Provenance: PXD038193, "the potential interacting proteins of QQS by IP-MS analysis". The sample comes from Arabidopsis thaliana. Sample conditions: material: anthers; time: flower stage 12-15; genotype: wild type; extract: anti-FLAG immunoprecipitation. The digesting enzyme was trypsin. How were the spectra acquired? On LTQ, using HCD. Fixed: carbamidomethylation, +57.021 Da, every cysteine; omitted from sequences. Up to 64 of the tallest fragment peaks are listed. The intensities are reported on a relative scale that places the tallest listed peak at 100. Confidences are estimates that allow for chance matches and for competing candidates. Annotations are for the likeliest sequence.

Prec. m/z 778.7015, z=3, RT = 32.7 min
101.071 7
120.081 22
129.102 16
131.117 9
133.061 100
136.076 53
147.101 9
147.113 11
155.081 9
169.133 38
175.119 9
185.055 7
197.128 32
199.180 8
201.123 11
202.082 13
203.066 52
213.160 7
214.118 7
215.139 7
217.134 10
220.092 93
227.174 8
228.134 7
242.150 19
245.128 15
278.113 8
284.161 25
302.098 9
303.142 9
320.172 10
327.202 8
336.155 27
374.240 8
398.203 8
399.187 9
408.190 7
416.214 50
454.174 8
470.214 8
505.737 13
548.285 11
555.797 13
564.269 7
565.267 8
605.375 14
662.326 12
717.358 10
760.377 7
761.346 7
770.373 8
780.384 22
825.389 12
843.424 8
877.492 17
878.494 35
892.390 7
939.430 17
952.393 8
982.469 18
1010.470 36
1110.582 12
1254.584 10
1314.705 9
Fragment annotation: y1+ (133.061), y2+ (220.092), y4+ (416.214), b2+ (320.172), b6+ (662.326), b7+ (825.389), b8+ (939.430), b9+ (1010.470), b9++ (505.737), b11+ (1254.584), y2-H2O+ (202.082), y2-NH3+ (203.066), y4-H2O+ (398.203), y4-NH3+ (399.187), b2-NH3+ (303.142), a9+ (982.469), int. PV-CO (169.133), int. PV (197.128), int. PF-CO (217.134), int. PF (245.128), int. YN (278.113), int. PVS (284.161), int. PFY (408.190), F immonium (120.081), Y immonium (136.076)
Proposed peptide: YRPSSAYNAPFYTTNGGAPVSN
Confidence: probable, 90%
Elemental formula: C104H148N28O34; Share of listed intensity explained: 61%; Cleavages seen: 9 of 21; Observed mass: 2333.083 Da; Cleavage: one end was not made by the enzyme; Residues whose order the peaks leave open: Y1-R2, P3-A6, P10-F11, Y12-A18, P19-V20